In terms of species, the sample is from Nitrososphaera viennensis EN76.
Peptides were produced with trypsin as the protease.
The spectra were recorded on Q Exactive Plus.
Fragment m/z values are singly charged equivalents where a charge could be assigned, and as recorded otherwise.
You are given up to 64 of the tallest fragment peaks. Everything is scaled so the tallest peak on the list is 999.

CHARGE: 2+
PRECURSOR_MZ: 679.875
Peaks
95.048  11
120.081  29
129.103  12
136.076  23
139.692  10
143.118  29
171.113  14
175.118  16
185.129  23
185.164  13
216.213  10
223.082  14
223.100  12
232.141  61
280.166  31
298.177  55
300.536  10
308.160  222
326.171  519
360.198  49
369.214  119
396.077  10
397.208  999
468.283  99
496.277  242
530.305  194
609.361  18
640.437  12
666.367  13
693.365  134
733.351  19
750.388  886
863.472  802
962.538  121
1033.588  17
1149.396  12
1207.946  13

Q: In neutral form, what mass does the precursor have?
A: M = (m/z − 1.00728) × 2 = 1357.735 Da.

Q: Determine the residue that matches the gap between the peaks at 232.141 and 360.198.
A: It works out to 128.057, which fits glutamine (Q) (residue mass 128.059).

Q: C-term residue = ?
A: Arginine [R].

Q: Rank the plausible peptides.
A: [-17.0265]-QTIAVIGYGIQGR 0.99

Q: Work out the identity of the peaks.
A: 136.076 imm. Y, 143.118 AV-CO internal, 171.113 AV internal, 175.118 y1, 185.129 IA internal, 232.141 y2, 298.177 a3, 308.160 b3-H2O, 326.171 b3, 360.198 y3, 369.214 a4, 397.208 b4, 468.283 a5, 496.277 b5, 530.305 y5, 609.361 b6, 693.365 y6, 750.388 y7, 863.472 y8, 962.538 y9

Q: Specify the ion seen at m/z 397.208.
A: m/z 397.208 = b4; the first 4 residues (QTIA), charge 1+.

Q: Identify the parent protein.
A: Ketol-acid reductoisomerase (NADP(+)) (ilvC, A0A060HPS6), residues 19 to 31.